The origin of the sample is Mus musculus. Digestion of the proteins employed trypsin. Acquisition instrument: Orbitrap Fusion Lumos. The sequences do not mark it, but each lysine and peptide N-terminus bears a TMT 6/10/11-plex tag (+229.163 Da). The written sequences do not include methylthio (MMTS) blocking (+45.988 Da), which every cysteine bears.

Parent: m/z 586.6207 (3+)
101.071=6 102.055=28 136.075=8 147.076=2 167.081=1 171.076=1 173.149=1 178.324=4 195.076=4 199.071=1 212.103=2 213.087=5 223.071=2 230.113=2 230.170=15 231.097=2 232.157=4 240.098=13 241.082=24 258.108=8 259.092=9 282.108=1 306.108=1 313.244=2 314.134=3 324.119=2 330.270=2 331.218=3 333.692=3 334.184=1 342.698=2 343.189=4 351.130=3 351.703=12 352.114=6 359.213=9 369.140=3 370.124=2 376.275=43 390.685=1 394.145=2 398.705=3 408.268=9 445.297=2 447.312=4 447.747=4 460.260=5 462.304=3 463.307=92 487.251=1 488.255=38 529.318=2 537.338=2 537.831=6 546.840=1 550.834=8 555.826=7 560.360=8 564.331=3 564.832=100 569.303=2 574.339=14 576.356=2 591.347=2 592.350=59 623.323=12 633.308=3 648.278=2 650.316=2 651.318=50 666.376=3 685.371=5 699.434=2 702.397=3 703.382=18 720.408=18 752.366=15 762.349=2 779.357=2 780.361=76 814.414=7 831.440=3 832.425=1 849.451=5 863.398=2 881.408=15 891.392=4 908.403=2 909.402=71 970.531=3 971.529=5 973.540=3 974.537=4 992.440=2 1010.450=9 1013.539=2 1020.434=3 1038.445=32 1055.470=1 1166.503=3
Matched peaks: {"y2": 463.307, "b4": 780.361, "b5": 909.402, "y3": 592.350, "b3": 651.318, "y1": 376.275, "b2": 488.255, "b6": 1038.445, "immonium E": 102.055, "int. EE-H2O": 241.082, "y4": 720.408, "y4-NH3": 703.382, "a4": 752.366, "tag ion": 230.170, "a5": 881.408, "y3-H2O": 574.339, "int. EQ-H2O": 240.098, "y4-H2O++": 351.703, "a3": 623.323, "int. EE": 259.092, "a6": 1010.450, "b1": 359.213, "immonium Y": 136.075, "int. EQ": 258.108, "immonium Q": 101.071, "a2": 460.260, "y5": 849.451, "y2++": 232.157, "b5-H2O": 891.392, "y4-H2O": 702.397, "b7": 1166.503, "b6-H2O": 1020.434, "a1": 331.218, "b3-H2O": 633.308, "y5-H2O": 831.440, "y2-H2O": 445.297, "int. EE-CO": 231.097, "b4-H2O": 762.349, "int. EQ-CO": 230.113, "y5-NH3": 832.425}
Top candidate: EQ(deam)YEEEQESK, probability 99%
Mods: deamidation on Q2
Elemental formula: C69[13C]8H118N14[15N]2O30
Calculated mass: 1756.8409 Da
Intensity explained: 73%
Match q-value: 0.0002
Protein's organism: Mus musculus